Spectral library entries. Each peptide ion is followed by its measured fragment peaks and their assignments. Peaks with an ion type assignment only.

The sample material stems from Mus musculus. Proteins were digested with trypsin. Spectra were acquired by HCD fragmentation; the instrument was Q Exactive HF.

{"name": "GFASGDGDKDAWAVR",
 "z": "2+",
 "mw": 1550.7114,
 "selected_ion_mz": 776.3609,
 "peaks": [[120.081, 63, "imm(F)"], [159.076, 13, "int(AS)"], [175.119, 49, "y(1)"], [177.102, 100, "a(2)"], [205.097, 59, "b(2)"], [216.097, 7, "int(ASG)"], [274.186, 9, "y(2)"], [276.134, 27, "b(3)"], [345.225, 16, "y(3)"], [509.259, 11, "y(9)++"], [531.304, 9, "y(4)"], [595.286, 17, "y(11)++"], [602.341, 45, "y(5)"], [629.791, 9, "y(12)-H2O++"], [638.800, 36, "y(12)++"], [665.310, 9, "y(13)-H2O++"], [674.316, 34, "y(13)++"], [717.368, 25, "y(6)"], [767.355, 9, "precursor-H2O++"], [845.463, 26, "y(7)"], [960.485, 7, "y(8)"], [1017.511, 25, "y(9)"], [1132.544, 8, "y(10)"], [1189.563, 18, "y(11)"], [1276.587, 17, "y(12)"], [1347.620, 7, "y(13)"]]}
Match probability: 99%

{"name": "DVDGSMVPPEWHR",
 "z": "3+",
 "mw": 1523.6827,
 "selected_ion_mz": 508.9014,
 "peaks": [[159.091, 7, "imm(W)"], [173.056, 3, "int(DG)"], [175.119, 21, "y(1)"], [187.108, 100, "a(2)"], [215.102, 15, "b(2)"], [219.080, 3, "int(SM)"], [242.077, 11, "int(DGS-H2O)"], [260.087, 21, "int(DGS)"], [362.679, 12, "y(5)++"], [391.127, 5, "int(DGSM)"], [411.206, 36, "y(6)++"], [498.256, 11, "y(3)"], [627.299, 4, "y(4)"], [647.296, 3, "int(PPEWH)"], [724.351, 22, "y(5)"], [804.378, 5, "y(6)-NH3"], [821.404, 64, "y(6)"], [920.473, 4, "y(7)"]]}
Match probability: 99%

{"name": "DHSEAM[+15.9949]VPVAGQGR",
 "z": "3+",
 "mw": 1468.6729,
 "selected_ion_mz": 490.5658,
 "peaks": [[158.092, 10, "y(1)-NH3"], [175.119, 33, "y(1)"], [253.093, 29, "b(2)"], [342.690, 18, "y(7)++"], [344.124, 13, "b(6)++"], [417.220, 27, "y(4)"], [469.169, 11, "b(4)"], [488.257, 98, "y(5)"], [522.197, 9, "b(5)-H2O"], [540.204, 60, "b(5)"], [587.326, 35, "y(6)"], [623.243, 11, "b(6)-CH4SO"], [669.230, 8, "b(6)-H2O"], [684.378, 100, "y(7)"], [687.240, 47, "b(6)"], [786.302, 19, "b(7)"]]}
Match probability: 99%